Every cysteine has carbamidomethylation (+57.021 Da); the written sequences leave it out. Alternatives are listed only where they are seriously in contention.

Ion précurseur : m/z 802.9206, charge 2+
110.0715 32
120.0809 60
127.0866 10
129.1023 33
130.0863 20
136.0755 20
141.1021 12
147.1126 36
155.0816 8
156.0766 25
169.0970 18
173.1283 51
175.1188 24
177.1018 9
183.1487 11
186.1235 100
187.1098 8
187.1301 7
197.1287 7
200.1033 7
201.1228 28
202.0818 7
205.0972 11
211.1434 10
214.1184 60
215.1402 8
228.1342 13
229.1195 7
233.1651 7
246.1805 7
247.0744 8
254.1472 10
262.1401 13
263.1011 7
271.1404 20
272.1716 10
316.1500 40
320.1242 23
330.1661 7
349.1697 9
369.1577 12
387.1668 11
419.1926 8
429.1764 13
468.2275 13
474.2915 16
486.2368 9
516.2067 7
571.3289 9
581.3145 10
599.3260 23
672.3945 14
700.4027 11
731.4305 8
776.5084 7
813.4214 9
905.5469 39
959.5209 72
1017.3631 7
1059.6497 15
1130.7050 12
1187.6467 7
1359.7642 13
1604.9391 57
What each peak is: a2 at 186.1235, y9 at 959.5209, b2 at 214.1184, imm. F at 120.0809, y1 at 147.1126, y1-H2O at 129.1023, int PMGTVL at 599.3260, int GFD at 320.1242, b3 at 271.1404, y1-NH3 at 130.0863, y4 at 474.2915, y2 at 262.1401, int PMGT at 387.1668, int PMGTV at 486.2368, y7 at 731.4305, int VGFD at 419.1926, b5-NH3 at 516.2067
Potential peptides: {"NVGFDIPMGTVLVDK": "99%"}
PTMs: none; Molecular formula: C72H117N17O22S; Monoisotopic mass: 1603.8280 Da; Explained intensity: 43%; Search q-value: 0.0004; Measured neutral mass: 1603.827 Da; Residues the ladder does not order: N1-V2, F4-I6, P7-M8, G9-V11, L12-V13

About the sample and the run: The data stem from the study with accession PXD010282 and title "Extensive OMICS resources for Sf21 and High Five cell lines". The study covers Spodoptera frugiperda and Trichoplusia ni. Sample details: strain: Sf21; material: cells; extract: tryptic peptides, high pH reversed-phase prefractionated; method: MaxQuant Andromeda peak list, HCD FTMS. The protease here was trypsin. These are deconvoluted peaks, so an ion of higher charge, the precursor included, can appear at its 1+ m/z.